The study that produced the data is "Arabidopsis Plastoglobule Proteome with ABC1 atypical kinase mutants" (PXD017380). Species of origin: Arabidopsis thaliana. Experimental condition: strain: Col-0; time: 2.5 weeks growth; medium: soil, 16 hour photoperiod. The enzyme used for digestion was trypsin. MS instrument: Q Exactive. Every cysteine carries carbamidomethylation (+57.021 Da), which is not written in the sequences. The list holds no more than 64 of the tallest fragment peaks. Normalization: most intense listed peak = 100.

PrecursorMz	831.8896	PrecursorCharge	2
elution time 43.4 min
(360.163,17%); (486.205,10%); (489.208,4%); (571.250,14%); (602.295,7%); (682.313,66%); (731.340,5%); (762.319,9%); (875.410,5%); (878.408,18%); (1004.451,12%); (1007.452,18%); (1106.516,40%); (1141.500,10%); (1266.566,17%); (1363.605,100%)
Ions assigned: 360.163 y3 +HGF; 489.208 y4 +E; 602.295 y5 +L; 731.340 y6 +E; 878.408 y7 +F; 1007.452 y8 +E; 1106.516 y9 +V; 1266.566 y10 +C; 1363.605 y11 +P; 682.313 y11²⁺; 486.205 internal PCVE; 762.319 internal PCVEFE
Shortlist:
- WIPCVEFELEHGF, 0.99
Mods: only the fixed ones; Calculated monoisotopic mass: 1661.7548 Da; Matched intensity: 88%; Bond coverage: 9 of 12; Precursor neutral mass: 1661.765 Da; Specificity: one end was not made by the enzyme